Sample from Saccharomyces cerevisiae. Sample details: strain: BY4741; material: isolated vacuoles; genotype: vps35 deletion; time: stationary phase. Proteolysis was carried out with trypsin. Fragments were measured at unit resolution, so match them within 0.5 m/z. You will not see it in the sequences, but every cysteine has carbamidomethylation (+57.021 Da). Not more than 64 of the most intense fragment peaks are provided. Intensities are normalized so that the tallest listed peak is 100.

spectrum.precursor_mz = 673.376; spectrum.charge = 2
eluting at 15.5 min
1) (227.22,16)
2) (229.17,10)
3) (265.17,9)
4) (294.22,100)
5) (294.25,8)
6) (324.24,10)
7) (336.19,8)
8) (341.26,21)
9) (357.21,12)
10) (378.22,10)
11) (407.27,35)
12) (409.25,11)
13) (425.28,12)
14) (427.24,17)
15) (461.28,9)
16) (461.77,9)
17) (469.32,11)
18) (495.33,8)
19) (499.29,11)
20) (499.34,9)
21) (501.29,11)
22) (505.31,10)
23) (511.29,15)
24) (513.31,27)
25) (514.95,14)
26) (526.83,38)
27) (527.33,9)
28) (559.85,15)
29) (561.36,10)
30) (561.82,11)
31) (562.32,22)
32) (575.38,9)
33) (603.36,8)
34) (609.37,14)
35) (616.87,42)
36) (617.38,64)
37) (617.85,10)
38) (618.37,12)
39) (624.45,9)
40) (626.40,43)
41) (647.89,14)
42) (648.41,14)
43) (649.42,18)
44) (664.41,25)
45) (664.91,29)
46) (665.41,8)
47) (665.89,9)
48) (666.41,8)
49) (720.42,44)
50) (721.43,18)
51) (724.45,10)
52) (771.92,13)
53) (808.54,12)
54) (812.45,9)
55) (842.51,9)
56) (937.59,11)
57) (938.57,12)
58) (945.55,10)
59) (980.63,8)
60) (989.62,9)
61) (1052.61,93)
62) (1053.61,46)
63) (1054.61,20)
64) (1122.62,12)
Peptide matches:
1) INEIRPLTDFK: 99%
Modified residues: none; Theoretical neutral mass: 1344.7402 Da; Explained intensity: 44%; Bond coverage: 6 of 10; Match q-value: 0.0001; Source protein: Phospholipid-transporting ATPase DNF2 (DNF2, Q12675); Measured neutral mass: 1344.737 Da; Order not shown by the fragments: I4-R5, P6-T8, F10-K11
Assigned peaks:
1) (227.22,16) unassigned
2) (229.17,10) unassigned
3) (265.17,9) unassigned
4) (294.22,100) y2
5) (294.25,8) unassigned
6) (324.24,10) unassigned
7) (336.19,8) unassigned
8) (341.26,21) unassigned
9) (357.21,12) b3
10) (378.22,10) unassigned
11) (407.27,35) unassigned
12) (409.25,11) y3
13) (425.28,12) unassigned
14) (427.24,17) unassigned
15) (461.28,9) unassigned
16) (461.77,9) unassigned
17) (469.32,11) unassigned
18) (495.33,8) y8^2
19) (499.29,11) unassigned
20) (499.34,9) unassigned
21) (501.29,11) unassigned
22) (505.31,10) unassigned
23) (511.29,15) unassigned
24) (513.31,27) unassigned
25) (514.95,14) unassigned
26) (526.83,38) b9^2
27) (527.33,9) unassigned
28) (559.85,15) y9^2
29) (561.36,10) unassigned
30) (561.82,11) unassigned
31) (562.32,22) unassigned
32) (575.38,9) unassigned
33) (603.36,8) unassigned
34) (609.37,14) b5-NH3
35) (616.87,42) y10^2
36) (617.38,64) unassigned
37) (617.85,10) unassigned
38) (618.37,12) unassigned
39) (624.45,9) unassigned
40) (626.40,43) b5
41) (647.89,14) unassigned
42) (648.41,14) unassigned
43) (649.42,18) unassigned
44) (664.41,25) p-H2O^2
45) (664.91,29) unassigned
46) (665.41,8) unassigned
47) (665.89,9) unassigned
48) (666.41,8) unassigned
49) (720.42,44) y6
50) (721.43,18) y6 M+1
51) (724.45,10) unassigned
52) (771.92,13) unassigned
53) (808.54,12) unassigned
54) (812.45,9) unassigned
55) (842.51,9) unassigned
56) (937.59,11) b8
57) (938.57,12) unassigned
58) (945.55,10) unassigned
59) (980.63,8) unassigned
60) (989.62,9) y8
61) (1052.61,93) b9
62) (1053.61,46) b9 M+1
63) (1054.61,20) unassigned
64) (1122.62,12) unassigned